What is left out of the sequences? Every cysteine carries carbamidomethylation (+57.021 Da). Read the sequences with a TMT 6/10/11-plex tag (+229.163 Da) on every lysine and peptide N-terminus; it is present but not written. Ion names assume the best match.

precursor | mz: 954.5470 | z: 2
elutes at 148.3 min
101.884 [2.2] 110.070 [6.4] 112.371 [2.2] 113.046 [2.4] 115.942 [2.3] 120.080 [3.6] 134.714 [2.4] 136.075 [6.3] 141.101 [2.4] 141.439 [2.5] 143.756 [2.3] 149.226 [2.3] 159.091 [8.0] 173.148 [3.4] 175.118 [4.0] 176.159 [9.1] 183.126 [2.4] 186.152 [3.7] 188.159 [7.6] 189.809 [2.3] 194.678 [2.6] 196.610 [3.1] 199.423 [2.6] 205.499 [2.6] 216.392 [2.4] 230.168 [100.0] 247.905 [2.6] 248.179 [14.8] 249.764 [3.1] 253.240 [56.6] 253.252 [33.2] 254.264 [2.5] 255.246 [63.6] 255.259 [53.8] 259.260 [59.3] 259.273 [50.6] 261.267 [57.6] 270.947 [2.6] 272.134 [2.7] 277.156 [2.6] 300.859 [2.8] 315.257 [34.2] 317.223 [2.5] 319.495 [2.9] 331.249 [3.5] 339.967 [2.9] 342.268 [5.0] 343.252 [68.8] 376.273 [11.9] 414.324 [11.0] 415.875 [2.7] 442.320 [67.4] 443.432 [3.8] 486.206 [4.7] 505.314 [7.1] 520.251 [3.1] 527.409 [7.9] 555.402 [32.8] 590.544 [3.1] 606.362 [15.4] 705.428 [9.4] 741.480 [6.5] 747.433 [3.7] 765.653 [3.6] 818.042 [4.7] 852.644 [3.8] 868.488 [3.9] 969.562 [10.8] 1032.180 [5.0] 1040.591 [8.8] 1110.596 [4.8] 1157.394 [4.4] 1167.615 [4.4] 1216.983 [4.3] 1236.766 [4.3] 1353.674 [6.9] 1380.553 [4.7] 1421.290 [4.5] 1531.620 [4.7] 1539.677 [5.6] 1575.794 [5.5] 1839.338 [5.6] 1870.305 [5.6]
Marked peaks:
136.075: Imm-Y
159.091: Imm-W
230.168: whole tag
315.257: a1
343.252: b1
376.273: y1
414.324: a2
442.320: b2
505.314: y2
527.409: a3
555.402: b3
606.362: y3
705.428: y4
741.480: b4
868.488: y5
969.562: b7
1040.591: b8
1110.596: y8
1167.615: y9
1353.674: y10
Proposed sequence: LVIWGGNAYVTEK (confident)
Cleavages seen: 11 of 12
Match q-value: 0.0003
Source protein: Valacyclovir hydrolase (MGAL_10B057129, A0A8B6FH65)
Protein's organism: Mytilus galloprovincialis
Order taken from the database: G6-N7

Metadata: The origin of the sample is Mytilus galloprovincialis. Sample conditions: material: oocytes; multiplexed conditions: seawater control, DMSO 1.5 M, ethylene glycol 1.5 M, each cryoprotectant with flash freezing or monitored slow freezing; fraction: 7. Digestion protease: trypsin. The mass spectrometer was LTQ Orbitrap Elite.